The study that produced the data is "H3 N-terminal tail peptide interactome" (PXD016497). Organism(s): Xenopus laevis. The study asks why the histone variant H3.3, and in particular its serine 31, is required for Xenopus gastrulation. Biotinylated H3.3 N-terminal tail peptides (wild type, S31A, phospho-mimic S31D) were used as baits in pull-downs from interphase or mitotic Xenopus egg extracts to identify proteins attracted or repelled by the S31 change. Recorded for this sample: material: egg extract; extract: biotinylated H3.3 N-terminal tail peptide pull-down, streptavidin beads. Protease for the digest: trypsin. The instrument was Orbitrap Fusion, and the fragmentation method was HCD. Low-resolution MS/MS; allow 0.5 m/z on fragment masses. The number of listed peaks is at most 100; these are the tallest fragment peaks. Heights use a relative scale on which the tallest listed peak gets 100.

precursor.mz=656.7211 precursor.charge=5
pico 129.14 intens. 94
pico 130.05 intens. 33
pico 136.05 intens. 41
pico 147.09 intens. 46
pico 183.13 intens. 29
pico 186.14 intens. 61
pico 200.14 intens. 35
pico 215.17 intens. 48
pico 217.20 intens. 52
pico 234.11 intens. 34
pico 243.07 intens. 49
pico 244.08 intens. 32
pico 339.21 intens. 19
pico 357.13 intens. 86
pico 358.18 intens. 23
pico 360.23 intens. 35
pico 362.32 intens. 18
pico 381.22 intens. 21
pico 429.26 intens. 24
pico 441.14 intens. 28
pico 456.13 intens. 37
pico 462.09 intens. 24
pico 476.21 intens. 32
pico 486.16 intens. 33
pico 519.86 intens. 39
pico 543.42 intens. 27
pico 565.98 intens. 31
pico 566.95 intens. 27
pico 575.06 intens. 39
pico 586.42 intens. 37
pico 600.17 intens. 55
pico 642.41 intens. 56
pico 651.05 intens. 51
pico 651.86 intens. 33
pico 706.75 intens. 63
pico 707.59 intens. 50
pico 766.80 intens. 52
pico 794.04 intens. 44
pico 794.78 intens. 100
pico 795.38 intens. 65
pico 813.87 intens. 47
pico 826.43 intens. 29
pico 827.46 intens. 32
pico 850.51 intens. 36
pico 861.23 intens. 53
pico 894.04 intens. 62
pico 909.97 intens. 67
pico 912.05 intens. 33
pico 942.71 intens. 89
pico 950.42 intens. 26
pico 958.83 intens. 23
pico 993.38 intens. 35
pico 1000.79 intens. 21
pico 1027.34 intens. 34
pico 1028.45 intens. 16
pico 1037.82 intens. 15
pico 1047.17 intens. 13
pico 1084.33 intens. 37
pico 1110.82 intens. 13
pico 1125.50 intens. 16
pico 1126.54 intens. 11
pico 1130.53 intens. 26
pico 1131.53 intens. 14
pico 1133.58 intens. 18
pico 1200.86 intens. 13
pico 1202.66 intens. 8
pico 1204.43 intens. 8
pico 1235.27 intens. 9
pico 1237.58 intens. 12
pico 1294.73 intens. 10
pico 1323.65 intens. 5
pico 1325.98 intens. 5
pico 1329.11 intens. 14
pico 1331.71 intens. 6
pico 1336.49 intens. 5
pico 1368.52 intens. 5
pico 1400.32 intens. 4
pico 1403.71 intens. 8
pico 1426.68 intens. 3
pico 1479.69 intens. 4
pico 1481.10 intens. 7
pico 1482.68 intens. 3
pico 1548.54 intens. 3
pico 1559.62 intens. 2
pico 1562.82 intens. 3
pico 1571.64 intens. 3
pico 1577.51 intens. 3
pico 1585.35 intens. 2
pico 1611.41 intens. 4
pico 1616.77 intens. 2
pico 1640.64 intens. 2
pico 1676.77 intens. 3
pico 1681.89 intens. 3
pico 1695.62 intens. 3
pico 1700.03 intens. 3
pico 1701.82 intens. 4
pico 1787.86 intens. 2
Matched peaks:
147.09 → y1
476.21 → y5
993.38 → y10
1130.53 → y11
565.98 → y11++
766.80 → y15++
850.51 → y17++
894.04 → y18++
958.83 → y19++
1027.34 → y20++
909.97 → y26+++
243.07 → b2
357.13 → b3
456.13 → b4
129.14 → y1-H2O
1681.89 → y17-H2O
1403.71 → y27-H2O++
339.21 → b3-H2O
1562.82 → b14-H2O
215.17 → a2
358.18 → b3 13C
1131.53 → y11 13C
Top candidate: IENVPFDVTVLHESPAMAAQHGMVDDGSGKK
ID confidence: 99%
PTMs: none
Error: -0.3 ppm